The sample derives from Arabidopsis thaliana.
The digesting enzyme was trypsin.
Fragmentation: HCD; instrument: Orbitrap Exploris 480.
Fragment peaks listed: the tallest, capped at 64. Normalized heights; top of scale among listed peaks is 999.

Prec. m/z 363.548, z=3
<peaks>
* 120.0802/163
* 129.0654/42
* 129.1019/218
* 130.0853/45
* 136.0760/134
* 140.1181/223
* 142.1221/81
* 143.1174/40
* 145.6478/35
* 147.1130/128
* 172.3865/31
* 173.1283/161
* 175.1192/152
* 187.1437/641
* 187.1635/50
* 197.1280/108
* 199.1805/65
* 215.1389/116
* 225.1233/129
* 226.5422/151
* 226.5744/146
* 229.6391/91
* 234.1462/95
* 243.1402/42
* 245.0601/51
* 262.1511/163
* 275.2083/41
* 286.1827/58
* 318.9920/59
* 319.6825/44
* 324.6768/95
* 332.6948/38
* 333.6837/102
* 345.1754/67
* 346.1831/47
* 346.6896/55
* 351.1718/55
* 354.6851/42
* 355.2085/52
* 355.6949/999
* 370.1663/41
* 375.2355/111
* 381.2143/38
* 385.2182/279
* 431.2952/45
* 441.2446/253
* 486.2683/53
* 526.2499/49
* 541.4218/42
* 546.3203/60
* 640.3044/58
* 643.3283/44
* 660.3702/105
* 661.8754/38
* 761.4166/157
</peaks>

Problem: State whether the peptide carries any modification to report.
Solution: None to report.

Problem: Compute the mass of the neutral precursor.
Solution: 1087.622 Da, the result of (m/z minus 1.00728) times 3.

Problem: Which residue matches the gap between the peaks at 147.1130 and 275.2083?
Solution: With a residue mass of 128.0950, lysine (K) matches the gap of 128.0953.

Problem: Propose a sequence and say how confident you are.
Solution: TLLTNDGVKK
Probability correct: 99%
Also possible: none

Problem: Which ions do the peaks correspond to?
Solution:
ion	m/z
y(1)	147.11
y(2)	275.21
y(4)	431.30
y(5)	546.32
y(6)	660.37
y(7)	761.42
y(7)²⁺	381.21
b(2)	215.14
y(1)-H2O	129.10
y(1)-NH3	130.09
b(2)-H2O	197.13
a(2)	187.14

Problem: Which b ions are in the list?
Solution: b2.